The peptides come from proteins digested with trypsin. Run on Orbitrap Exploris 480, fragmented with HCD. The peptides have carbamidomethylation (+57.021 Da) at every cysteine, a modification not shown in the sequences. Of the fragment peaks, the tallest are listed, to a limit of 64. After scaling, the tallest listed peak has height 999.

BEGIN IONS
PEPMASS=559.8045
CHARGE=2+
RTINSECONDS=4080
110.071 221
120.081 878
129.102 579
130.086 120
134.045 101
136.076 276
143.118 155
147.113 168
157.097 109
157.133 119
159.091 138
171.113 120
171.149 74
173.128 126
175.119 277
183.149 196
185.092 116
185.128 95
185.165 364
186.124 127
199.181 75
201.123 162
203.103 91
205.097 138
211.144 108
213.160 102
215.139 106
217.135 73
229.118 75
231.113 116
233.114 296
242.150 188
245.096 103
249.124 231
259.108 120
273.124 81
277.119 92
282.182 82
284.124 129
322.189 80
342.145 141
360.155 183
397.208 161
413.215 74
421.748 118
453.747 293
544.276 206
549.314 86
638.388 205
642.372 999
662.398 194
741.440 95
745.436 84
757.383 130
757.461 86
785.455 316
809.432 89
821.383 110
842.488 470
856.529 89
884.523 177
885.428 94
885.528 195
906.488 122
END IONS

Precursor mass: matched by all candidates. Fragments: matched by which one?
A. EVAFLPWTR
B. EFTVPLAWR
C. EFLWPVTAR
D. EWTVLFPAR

B - EFTVPLAWR. The b and y ions that match come to 2 for A, 6 for B, 4 for C and 1 for D.

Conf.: high
Annotation:
| m/z | ion |
|---|---|
| 120.081 | immonium F |
| 159.091 | immonium W |
| 175.119 | y1 |
| 249.124 | a2 |
| 259.108 | b2-H2O |
| 277.119 | b2 |
| 282.182 | int(PLA) |
| 360.155 | b3-H2O |
| 421.748 | y7++ |
| 642.372 | y5 |
| 741.440 | y6 |
| 842.488 | y7 |